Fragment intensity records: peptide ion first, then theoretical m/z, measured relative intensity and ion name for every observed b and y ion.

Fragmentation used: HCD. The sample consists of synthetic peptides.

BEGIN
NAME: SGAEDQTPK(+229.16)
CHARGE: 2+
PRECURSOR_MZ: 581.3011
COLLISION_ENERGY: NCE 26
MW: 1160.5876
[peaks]
473.328 ... 100 = y2
574.376 ... 30 = y3
689.274 ... 21 = b7
817.462 ... 15 = y5
702.435 ... 12 = y4
345.140 ... 10 = b4
460.167 ... 10 = b5
588.226 ... 8 = b6
216.098 ... 7 = b3
376.276 ... 5 = y1
145.061 ... 2 = b2
473.756 ... 2 = y6 2+
509.274 ... 2 = y7 2+
946.504 ... 2 = y6
END

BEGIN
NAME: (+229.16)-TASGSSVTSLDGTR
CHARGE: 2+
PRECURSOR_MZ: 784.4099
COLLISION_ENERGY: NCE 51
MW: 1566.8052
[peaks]
333.188 ... 100 = y3
175.119 ... 90 = y1
331.218 ... 45 = b1
633.341 ... 33 = b5
720.373 ... 33 = b6
402.255 ... 25 = b2
546.308 ... 23 = b4
489.287 ... 17 = b3
276.167 ... 6 = y2
819.441 ... 5 = b7
448.215 ... 3 = y4
648.331 ... 3 = y6
561.299 ... 2 = y5
920.489 ... 2 = b8
749.379 ... 1 = y7
END

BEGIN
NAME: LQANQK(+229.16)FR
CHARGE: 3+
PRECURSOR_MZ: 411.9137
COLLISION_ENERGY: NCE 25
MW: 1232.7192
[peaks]
496.796 ... 100 = y6 2+
560.825 ... 47 = y7 2+
242.150 ... 8 = b2
461.277 ... 8 = y5 2+
175.119 ... 4 = y1
404.256 ... 2 = y4 2+
322.187 ... 1 = y2
340.226 ... 1 = y3 2+
END

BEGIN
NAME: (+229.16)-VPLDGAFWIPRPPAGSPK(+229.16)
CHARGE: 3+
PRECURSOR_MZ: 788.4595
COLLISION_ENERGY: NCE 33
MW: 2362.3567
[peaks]
329.239 ... 100 = b1
1018.070 ... 53 = y17 2+
855.488 ... 25 = y14 2+
654.402 ... 17 = b4
441.766 ... 11 = y7 2+
568.343 ... 10 = y9 2+
741.427 ... 9 = b11 2+
882.525 ... 9 = y7
473.328 ... 8 = y2
717.925 ... 5 = y11 2+
624.885 ... 4 = y10 2+
791.459 ... 4 = y12 2+
913.002 ... 4 = y15 2+
1135.678 ... 4 = y9
929.529 ... 3 = b7
376.276 ... 2 = y1
539.375 ... 2 = b3
617.382 ... 2 = y4
969.544 ... 2 = y16 2+
1115.609 ... 2 = b8
1228.693 ... 2 = b9
785.472 ... 1 = y6
946.025 ... 1 = b16 2+
END